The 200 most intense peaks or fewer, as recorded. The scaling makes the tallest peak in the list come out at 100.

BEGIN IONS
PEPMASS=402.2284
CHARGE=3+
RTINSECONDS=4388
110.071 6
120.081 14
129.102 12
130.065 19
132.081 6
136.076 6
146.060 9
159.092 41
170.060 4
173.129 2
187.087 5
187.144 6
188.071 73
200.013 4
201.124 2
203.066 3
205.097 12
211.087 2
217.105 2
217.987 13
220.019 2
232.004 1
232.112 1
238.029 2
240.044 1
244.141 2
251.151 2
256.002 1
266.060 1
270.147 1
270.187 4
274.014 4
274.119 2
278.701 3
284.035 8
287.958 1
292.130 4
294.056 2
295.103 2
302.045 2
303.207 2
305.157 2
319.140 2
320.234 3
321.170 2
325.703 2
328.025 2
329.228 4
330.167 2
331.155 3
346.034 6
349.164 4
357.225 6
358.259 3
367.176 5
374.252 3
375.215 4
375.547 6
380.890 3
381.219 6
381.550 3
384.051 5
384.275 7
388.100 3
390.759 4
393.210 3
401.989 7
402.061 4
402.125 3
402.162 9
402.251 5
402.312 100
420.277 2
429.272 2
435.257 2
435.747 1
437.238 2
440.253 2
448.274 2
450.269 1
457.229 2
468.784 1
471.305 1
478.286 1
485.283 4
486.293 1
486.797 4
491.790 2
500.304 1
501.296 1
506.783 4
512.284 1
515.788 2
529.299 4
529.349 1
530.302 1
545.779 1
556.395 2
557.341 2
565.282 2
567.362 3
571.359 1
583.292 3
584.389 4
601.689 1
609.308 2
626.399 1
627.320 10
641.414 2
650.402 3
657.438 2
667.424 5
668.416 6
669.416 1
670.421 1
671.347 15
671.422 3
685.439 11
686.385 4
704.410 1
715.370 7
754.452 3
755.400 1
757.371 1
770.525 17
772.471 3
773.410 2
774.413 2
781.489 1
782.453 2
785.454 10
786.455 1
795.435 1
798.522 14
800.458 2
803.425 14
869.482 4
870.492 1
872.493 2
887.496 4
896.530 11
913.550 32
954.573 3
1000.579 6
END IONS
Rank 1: KVRSLTLDSW 0.99
Chemical formula: C54H89N15O16; Intensity explained: 26%; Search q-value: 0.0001; Precursor neutral mass: 1203.663 Da
Identified fragments:
ion	m/z
imm W	159.092
y1-H2O	187.087
y1	205.097
y2-H2O	274.119
y2	292.130
int TLD	330.167
int RSL	357.225
b3	384.275
b7-H2O++	390.759
b8-H2O++	448.274
b4	471.305
b9-H2O++	491.790
a5	556.395
b5-NH3	567.362
b5	584.389
a6	657.438
b6-H2O	667.424
b6-NH3	668.416
b6-NH3 isotope	669.416
b6	685.439
a7	770.525
b7-NH3	781.489
b7	798.522
b8-NH3	896.530
b8	913.550
b9	1000.579

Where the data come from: Taxonomy: Homo sapiens. Recorded for this sample: material: primary tumor tissue (colon); clinical group: colorectal adenocarcinoma; extract: HLA class I peptides (W6/32 immunoprecipitation). The peptides were measured without protease digestion. Spectrometer: Orbitrap Ascend.